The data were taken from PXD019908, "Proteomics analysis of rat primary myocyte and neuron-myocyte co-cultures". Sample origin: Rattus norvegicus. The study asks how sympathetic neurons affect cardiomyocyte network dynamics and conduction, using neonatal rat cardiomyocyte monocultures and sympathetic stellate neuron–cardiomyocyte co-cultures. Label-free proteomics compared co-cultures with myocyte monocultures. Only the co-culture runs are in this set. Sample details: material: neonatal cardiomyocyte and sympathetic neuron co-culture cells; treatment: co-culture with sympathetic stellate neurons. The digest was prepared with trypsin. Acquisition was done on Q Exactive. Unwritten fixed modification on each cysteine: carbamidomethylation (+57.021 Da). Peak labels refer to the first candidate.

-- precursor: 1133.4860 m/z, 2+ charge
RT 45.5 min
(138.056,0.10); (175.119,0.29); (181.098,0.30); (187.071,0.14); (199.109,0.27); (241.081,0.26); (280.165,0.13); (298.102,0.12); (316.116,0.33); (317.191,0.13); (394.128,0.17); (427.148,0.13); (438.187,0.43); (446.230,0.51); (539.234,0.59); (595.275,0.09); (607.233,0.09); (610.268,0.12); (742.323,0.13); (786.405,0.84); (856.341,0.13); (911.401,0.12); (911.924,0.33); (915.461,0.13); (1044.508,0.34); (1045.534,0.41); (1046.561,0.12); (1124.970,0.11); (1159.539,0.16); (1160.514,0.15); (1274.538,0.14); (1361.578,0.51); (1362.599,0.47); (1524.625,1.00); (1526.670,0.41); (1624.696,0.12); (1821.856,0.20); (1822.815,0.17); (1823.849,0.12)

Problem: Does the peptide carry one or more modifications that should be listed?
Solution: The answer is no.

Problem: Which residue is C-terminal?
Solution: Arginine, R.

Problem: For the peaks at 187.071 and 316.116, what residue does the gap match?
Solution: Gap 129.045: glutamate (E), residue mass 129.043.

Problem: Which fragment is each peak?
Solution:
175.119 y1
181.098 int(PT-H2O)
187.071 b2
199.109 int(PT)
298.102 b3-H2O
316.116 b3
317.191 y3
427.148 b4-H2O
446.230 y4
742.323 b7
786.405 y7
911.401 y16^2
915.461 y8
1044.508 y9
1124.970 prec-NH3^2
1159.539 y10
1274.538 y11
1361.578 y12
1524.625 y13

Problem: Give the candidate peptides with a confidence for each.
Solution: EGEEPTVYSDDEEPKDEAAR
Assignment confidence: 99%